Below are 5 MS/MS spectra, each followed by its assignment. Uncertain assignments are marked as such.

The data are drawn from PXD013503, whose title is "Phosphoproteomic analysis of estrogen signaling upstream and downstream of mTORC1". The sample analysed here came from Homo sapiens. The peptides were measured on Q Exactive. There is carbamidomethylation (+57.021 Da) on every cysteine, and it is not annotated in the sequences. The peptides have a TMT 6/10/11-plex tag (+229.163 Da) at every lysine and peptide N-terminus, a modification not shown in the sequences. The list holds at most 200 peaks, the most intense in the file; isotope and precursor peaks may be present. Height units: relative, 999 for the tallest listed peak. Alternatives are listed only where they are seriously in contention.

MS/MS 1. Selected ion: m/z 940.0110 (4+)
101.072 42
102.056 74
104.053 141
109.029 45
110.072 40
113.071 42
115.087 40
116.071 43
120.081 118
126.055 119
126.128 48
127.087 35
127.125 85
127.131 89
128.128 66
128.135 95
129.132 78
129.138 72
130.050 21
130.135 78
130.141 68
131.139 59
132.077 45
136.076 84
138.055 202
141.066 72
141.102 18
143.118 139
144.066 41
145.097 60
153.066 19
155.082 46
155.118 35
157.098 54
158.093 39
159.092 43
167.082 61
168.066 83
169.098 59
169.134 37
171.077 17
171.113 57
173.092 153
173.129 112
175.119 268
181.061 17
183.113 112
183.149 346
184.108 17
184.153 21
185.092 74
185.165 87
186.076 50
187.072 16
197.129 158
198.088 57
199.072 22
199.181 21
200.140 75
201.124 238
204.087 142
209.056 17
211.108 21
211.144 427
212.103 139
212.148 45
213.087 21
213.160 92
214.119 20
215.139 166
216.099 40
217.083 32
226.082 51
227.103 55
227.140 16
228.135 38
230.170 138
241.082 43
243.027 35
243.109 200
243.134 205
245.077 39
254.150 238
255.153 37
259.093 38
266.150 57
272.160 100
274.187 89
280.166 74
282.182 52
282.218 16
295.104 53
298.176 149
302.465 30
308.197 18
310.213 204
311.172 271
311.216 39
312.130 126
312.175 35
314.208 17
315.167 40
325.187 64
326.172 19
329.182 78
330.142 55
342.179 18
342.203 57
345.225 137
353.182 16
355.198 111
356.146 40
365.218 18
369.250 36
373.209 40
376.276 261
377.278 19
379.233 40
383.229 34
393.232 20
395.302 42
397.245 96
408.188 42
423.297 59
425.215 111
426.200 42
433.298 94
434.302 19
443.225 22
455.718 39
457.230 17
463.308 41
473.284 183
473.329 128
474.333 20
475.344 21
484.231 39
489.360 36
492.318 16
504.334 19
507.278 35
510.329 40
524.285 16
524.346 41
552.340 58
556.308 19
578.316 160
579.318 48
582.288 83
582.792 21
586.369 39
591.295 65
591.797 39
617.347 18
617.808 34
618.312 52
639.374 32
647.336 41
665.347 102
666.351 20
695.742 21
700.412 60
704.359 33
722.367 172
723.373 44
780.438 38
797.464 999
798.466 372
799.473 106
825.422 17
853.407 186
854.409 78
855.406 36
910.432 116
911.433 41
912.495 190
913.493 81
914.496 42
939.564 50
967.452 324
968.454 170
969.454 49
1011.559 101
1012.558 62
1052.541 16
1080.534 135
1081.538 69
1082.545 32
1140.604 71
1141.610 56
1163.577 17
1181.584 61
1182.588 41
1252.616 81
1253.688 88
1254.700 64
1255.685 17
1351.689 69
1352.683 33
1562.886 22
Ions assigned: 175.119 (y1), 274.187 (y2), 345.225 (y3), 473.284 (y4), 586.369 (y5), 700.412 (y6), 797.464 (y7), 912.495 (y8), 1011.559 (y9), 1140.604 (y10), 1253.688 (y11), 1562.886 (y14), 393.232 (b1), 507.278 (b3), 578.316 (b4), 665.347 (b5), 722.367 (b6), 853.407 (b7), 910.432 (b8), 967.452 (b9), 1080.534 (b10), 1181.584 (b11), 1252.616 (b12), 1351.689 (b13), 158.093 (y1-NH3), 780.438 (y7-NH3), 647.336 (b5-H2O), 704.359 (b6-H2O), 1163.577 (b11-H2O), 825.422 (a7), 1052.541 (a10), 198.088 (int GAS-H2O), 216.099 (int GAS), 228.135 (int GGI), 254.150 (int GIT-H2O), 272.160 (int GIT), 280.166 (int LSP-H2O), 298.176 (int LSP), 310.213 (int PLV), 311.172 (int QSL-H2O), 312.130 (int NQS-H2O), 314.208 (int SLL), 315.167 (int TVN), 325.187 (int PNI), 329.182 (int QSL), 330.142 (int NQS), 342.179 (int VNQ), 342.203 (int VLE), 373.209 (int TAVT), 397.245 (int SPLV), 423.297 (int PLVL), 426.200 (int VDPN), 443.225 (int TVNQ), 457.230 (int LEVD), 524.285 (int PNIQA), 552.340 (int PLVLE), 101.072 (immonium Q), 102.056 (immonium E), 104.053 (immonium M), 136.076 (immonium Y), 230.170 (whole tag), 126.128 (tag reporter), 127.125 (tag reporter), 127.131 (tag reporter), 128.128 (tag reporter), 128.135 (tag reporter), 129.132 (tag reporter), 129.138 (tag reporter), 130.135 (tag reporter), 130.141 (tag reporter), 131.139 (tag reporter), 255.153 (int GIT-H2O iso1), 311.216 (int PLV iso1), 312.175 (int QSL-H2O iso1), 579.318 (b4 iso1), 666.351 (b5 iso1), 723.373 (b6 iso1), 798.466 (y7 iso1), 799.473 (y7 iso2), 854.409 (b7 iso1), 855.406 (b7 iso2), 911.433 (b8 iso1), 913.493 (y8 iso1), 914.496 (y8 iso2), 968.454 (b9 iso1), 969.454 (b9 iso2), 1012.558 (y9 iso1), 1081.538 (b10 iso1), 1082.545 (b10 iso2), 1141.610 (y10 iso1), 1182.588 (b11 iso1), 1254.700 (y11 iso1), 1255.685 (y11 iso2), 1352.683 (b13 iso1)
ID: YGGASGMGGITAVTVNQSLLSPLVLEVDPNIQAVR as its M+1 isotope
Estimated confidence: very strong, 98%
Calculated monoisotopic mass: 3755.0131 Da

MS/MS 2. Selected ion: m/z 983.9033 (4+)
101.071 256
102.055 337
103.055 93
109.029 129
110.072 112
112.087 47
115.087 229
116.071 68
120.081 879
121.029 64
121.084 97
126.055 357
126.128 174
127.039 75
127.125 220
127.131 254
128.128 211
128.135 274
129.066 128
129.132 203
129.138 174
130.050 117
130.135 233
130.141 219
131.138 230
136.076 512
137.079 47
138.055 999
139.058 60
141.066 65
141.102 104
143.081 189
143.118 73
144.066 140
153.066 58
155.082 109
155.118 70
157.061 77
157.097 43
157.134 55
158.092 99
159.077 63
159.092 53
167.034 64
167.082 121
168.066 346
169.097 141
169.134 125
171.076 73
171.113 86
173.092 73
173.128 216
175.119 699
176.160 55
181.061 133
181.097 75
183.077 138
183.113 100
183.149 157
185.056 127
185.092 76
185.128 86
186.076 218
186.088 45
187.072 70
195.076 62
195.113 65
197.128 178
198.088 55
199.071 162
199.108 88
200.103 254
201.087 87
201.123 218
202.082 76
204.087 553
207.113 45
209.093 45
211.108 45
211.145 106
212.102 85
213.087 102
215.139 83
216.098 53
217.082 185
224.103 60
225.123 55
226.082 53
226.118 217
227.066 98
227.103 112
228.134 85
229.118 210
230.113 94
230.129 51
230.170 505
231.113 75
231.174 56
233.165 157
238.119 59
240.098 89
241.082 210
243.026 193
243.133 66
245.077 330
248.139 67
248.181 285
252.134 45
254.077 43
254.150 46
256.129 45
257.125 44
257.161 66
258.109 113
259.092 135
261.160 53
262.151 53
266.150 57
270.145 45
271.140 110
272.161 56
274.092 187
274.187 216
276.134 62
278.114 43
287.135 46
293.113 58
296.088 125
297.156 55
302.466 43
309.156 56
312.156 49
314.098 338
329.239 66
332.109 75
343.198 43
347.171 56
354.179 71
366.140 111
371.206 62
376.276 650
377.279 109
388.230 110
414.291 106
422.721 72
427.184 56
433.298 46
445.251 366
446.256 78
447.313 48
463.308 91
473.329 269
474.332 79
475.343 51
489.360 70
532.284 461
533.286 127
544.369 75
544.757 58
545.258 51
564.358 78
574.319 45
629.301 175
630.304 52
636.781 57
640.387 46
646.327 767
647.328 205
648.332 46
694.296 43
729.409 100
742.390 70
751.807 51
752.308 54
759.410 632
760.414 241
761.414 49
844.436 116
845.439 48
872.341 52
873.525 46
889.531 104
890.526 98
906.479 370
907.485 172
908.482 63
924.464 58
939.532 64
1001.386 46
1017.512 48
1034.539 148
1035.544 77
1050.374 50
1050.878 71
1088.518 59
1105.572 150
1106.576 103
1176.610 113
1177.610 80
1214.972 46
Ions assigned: no ion series assigned
ID: no reliable match

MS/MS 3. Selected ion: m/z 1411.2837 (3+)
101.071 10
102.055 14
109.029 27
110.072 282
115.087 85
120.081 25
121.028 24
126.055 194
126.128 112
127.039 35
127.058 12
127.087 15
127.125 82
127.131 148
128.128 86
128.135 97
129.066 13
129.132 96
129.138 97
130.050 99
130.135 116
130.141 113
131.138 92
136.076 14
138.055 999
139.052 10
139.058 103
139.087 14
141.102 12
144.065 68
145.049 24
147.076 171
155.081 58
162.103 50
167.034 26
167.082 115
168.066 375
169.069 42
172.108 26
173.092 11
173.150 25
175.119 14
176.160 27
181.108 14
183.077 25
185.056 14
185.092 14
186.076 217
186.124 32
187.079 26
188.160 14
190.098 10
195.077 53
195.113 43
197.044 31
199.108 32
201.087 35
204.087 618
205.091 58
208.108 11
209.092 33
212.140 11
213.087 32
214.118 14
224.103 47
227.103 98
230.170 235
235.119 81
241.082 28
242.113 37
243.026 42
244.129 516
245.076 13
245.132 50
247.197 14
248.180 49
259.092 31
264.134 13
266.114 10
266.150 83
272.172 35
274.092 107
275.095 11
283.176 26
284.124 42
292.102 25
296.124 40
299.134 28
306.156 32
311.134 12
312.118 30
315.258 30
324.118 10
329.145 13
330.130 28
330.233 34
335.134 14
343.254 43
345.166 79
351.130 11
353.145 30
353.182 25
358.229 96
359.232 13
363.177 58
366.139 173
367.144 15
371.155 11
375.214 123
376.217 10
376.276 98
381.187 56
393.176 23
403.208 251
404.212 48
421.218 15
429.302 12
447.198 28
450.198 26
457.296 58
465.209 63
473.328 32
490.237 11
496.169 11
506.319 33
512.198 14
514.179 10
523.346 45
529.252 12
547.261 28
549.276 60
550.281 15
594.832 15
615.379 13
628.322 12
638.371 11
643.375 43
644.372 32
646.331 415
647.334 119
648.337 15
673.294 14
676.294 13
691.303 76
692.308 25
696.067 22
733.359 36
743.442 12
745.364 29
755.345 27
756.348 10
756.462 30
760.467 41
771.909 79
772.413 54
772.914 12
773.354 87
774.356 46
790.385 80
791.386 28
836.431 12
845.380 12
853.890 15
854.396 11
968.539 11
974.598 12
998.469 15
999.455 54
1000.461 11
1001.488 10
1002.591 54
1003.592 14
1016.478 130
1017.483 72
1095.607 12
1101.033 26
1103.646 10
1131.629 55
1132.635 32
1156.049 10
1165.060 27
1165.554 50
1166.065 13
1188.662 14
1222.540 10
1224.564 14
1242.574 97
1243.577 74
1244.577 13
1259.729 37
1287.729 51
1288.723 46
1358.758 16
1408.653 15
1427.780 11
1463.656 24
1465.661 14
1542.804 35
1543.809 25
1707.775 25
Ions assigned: no ion series assigned
ID: unknown

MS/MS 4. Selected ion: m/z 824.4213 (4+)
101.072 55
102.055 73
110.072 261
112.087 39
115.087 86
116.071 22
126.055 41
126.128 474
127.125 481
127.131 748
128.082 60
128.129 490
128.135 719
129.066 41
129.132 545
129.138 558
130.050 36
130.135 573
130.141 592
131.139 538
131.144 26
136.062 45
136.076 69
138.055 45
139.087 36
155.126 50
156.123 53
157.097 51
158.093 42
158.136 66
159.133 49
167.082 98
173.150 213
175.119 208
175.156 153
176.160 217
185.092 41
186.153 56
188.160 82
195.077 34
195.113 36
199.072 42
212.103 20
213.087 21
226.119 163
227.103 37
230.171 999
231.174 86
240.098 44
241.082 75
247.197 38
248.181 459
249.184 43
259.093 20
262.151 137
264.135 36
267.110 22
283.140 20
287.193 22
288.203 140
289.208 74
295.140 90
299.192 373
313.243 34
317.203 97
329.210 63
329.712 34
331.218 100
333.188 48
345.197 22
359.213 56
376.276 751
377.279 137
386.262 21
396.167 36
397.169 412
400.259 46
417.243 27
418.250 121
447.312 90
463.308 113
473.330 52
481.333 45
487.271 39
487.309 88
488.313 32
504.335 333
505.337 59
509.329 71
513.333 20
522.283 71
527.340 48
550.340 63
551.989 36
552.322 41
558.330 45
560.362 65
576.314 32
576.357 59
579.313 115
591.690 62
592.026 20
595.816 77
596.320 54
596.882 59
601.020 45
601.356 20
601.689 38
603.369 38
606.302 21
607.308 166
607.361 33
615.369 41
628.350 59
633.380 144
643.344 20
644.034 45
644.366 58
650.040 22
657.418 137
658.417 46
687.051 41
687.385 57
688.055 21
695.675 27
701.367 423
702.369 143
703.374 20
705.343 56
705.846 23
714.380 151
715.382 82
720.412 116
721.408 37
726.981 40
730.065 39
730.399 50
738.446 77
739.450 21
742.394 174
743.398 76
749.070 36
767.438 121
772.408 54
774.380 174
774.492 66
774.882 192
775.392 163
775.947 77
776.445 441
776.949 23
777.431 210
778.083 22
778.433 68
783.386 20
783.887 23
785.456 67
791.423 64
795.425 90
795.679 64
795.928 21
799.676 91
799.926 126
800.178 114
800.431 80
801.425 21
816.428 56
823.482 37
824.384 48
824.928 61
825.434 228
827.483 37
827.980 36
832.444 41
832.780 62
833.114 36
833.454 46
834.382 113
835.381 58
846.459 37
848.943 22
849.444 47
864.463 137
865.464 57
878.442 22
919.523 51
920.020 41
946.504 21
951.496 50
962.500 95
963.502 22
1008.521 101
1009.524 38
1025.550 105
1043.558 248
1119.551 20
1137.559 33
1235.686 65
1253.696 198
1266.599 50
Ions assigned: 376.276 (y1), 504.335 (y2), 633.380 (y3), 720.412 (y4), 777.431 (y5), 864.463 (y6), 951.496 (y7), 1008.521 (y8), 1137.559 (y9), 1266.599 (y10), 331.218 (b1), 418.250 (b2), 701.367 (b5), 558.330 (b7²⁺), 615.369 (y3-H2O), 846.459 (y6-H2O), 1119.551 (y9-H2O), 816.428 (b11-NH3²⁺), 487.309 (a3), 799.676 (prec-H3PO4⁴⁺), 601.356 (int ADGK), 101.072 (immonium Q), 102.055 (immonium E), 110.072 (immonium H), 112.087 (immonium R-NH3), 230.171 (whole tag), 126.128 (tag reporter), 127.125 (tag reporter), 127.131 (tag reporter), 128.129 (tag reporter), 128.135 (tag reporter), 129.132 (tag reporter), 129.138 (tag reporter), 130.135 (tag reporter), 130.141 (tag reporter), 131.139 (tag reporter), 131.144 (tag reporter), 231.174 (whole tag iso1), 377.279 (y1 iso1), 488.313 (a3 iso1), 505.337 (y2 iso1), 702.369 (b5 iso1), 703.374 (b5 iso2), 721.408 (y4 iso1), 778.433 (y5 iso1), 799.926 (prec-H3PO4⁴⁺ iso1), 800.178 (prec-H3PO4⁴⁺ iso2), 800.431 (prec-H3PO4⁴⁺ iso3), 865.464 (y6 iso1), 1009.524 (y8 iso1)
ID: TSPADGKPRLS[Phospho]LHEEEGSSGSEQK as its M+1 isotope
Estimated confidence: strong, 95%
Calculated monoisotopic mass: 3292.6545 Da

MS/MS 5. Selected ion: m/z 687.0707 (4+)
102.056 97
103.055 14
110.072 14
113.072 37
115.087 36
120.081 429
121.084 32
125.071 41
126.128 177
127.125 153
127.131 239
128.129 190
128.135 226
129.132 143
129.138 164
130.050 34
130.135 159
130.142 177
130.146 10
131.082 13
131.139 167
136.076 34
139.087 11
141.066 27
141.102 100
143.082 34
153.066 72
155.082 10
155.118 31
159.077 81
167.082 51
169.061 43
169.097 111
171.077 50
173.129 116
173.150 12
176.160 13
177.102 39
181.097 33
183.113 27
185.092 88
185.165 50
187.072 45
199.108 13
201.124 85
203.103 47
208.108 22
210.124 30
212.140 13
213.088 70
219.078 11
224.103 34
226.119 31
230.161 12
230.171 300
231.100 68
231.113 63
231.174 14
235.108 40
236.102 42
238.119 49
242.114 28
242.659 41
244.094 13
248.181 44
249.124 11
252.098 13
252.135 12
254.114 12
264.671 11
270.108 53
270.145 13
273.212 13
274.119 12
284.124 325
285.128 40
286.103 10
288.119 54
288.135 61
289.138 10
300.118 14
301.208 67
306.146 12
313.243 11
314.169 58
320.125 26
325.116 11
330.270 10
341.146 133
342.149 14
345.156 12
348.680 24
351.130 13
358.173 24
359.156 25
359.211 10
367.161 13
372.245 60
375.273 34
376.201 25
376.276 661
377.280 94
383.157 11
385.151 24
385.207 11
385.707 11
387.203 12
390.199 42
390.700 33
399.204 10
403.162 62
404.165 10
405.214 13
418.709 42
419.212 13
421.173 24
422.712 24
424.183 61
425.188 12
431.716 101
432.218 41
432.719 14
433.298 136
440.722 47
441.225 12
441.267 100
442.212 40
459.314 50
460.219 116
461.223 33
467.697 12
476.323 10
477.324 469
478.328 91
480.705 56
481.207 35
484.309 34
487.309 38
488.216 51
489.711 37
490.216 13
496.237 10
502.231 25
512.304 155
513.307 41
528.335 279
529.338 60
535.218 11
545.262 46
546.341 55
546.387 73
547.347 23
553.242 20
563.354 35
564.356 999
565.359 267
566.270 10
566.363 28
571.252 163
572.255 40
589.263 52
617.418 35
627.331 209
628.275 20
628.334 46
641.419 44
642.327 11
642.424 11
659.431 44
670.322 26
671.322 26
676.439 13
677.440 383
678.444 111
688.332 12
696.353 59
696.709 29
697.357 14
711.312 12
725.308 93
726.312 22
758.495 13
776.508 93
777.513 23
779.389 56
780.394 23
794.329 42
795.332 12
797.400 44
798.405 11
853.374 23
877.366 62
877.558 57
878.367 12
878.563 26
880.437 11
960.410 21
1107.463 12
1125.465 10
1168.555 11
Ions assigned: 376.276 (y1), 477.324 (y2), 564.356 (y3), 677.440 (y4), 776.508 (y5), 877.558 (y6), 301.208 (b1), 372.245 (b2), 725.308 (b5), 459.314 (y2-H2O), 230.161 (y2-H2O²⁺), 546.341 (y3-H2O), 659.431 (y4-H2O), 758.495 (y5-H2O), 441.267 (b3-H3PO4), 512.304 (b4-H3PO4), 627.331 (b5-H3PO4), 794.329 (b6-H3PO4), 1125.465 (b9-H3PO4), 273.212 (a1), 131.082 (int GT-CO), 141.066 (int GT-H2O), 141.102 (int PA-CO), 159.077 (int GT), 169.097 (int PA), 173.129 (int TV-CO), 181.097 (int TP-H2O), 183.113 (int TV-H2O), 185.092 (int TT-H2O), 187.072 (int AD), 199.108 (int TP), 201.124 (int TV), 203.103 (int TT), 213.088 (int TE-H2O), 231.100 (int TE), 231.113 (int FT-H2O), 244.094 (int ADG), 249.124 (int FT), 252.135 (int TPA-H2O), 270.108 (int TEG-H2O), 270.145 (int TPA), 284.124 (int PAD), 288.119 (int TEG), 288.135 (int GFT-H2O), 306.146 (int GFT), 320.125 (int DGF), 341.146 (int PADG), 405.214 (int GFTV), 421.173 (int DGFT), 488.216 (int PADGF), 589.263 (int PADGFT), 102.056 (immonium E), 120.081 (immonium F), 230.171 (whole tag), 126.128 (tag reporter), 127.125 (tag reporter), 127.131 (tag reporter), 128.129 (tag reporter), 128.135 (tag reporter), 129.132 (tag reporter), 129.138 (tag reporter), 130.135 (tag reporter), 130.142 (tag reporter), 130.146 (tag reporter), 131.139 (tag reporter), 121.084 (immonium F iso1), 231.174 (whole tag iso1), 285.128 (int PAD iso1), 289.138 (int GFT-H2O iso1), 342.149 (int PADG iso1), 377.280 (y1 iso1), 478.328 (y2 iso1), 513.307 (b4-H3PO4 iso1), 547.347 (y3-H2O iso1), 565.359 (y3 iso1), 566.363 (y3 iso2), 628.334 (b5-H3PO4 iso1), 678.444 (y4 iso1), 726.312 (b5 iso1), 777.513 (y5 iso1), 795.332 (b6-H3PO4 iso1), 878.563 (y6 iso1)
ID: AAS[Phospho]ADS[Phospho]TTEGTPADGFTVLSTK
Estimated confidence: weak, 55%
Other contenders: AAS[Phospho]ADSTTEGT[Phospho]PADGFTVLSTK (very weak, 20%); AAS[Phospho]ADST[Phospho]TEGTPADGFTVLSTK (very weak, 10%); AAS[Phospho]ADSTT[Phospho]EGTPADGFTVLSTK (very weak, 10%)